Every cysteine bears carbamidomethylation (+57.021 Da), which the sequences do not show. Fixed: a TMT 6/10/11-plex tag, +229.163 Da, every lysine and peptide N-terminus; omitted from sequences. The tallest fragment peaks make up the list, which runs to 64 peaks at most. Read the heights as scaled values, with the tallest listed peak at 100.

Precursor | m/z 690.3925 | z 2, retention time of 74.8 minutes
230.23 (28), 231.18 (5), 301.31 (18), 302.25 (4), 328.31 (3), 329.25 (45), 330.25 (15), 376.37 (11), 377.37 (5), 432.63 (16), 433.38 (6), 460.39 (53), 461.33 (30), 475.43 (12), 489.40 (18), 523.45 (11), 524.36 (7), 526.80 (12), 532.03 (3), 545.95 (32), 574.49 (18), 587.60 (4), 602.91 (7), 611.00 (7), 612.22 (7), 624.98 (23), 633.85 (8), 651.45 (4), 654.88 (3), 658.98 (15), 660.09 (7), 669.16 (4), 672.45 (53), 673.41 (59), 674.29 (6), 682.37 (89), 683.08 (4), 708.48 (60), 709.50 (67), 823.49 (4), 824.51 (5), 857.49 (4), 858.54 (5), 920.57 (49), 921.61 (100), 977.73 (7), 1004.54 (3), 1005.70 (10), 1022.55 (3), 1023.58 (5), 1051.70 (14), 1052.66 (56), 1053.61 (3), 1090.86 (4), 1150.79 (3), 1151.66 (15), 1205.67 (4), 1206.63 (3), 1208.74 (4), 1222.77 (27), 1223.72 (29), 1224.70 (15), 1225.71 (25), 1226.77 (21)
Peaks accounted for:
| m/z | ion |
|---|---|
| 682.37 | prec-NH3(2+) |
| 708.48 | y4 |
| 672.45 | b4 |
| 460.39 | b2 |
| 920.57 | y6 |
| 329.25 | b1 |
| 301.31 | a1 |
| 1051.70 | y7 |
| 376.37 | y1 |
| 523.45 | y2 |
| 651.45 | y3 |
| 857.49 | b6 |
| 823.49 | y5 |
| 1004.54 | b7 |
Candidates:
#1 VMPDGQFK (99%)
Modified residues: only the fixed ones | Theoretical neutral mass: 1378.7685 Da | Protein: Peroxiredoxin-1 (PRDX1, Q06830) | Protein positions: 20-27 | Species: Homo sapiens

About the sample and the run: The sample was prepared from Homo sapiens. Conditions of this sample: run type: fraction series; strain: Jurkat; material: cells; health: T-cell acute lymphoblastic leukemia cell line; time: 4 hours; tmt channels: vehicle (DMSO) x3, ALV1 1 µM, ALV2 1 µM; fraction: 17. Digestion enzyme: trypsin. The fragmentation method was CID, and the measurements were made on Orbitrap Fusion Lumos. Fragment m/z values are accurate only to about 0.5.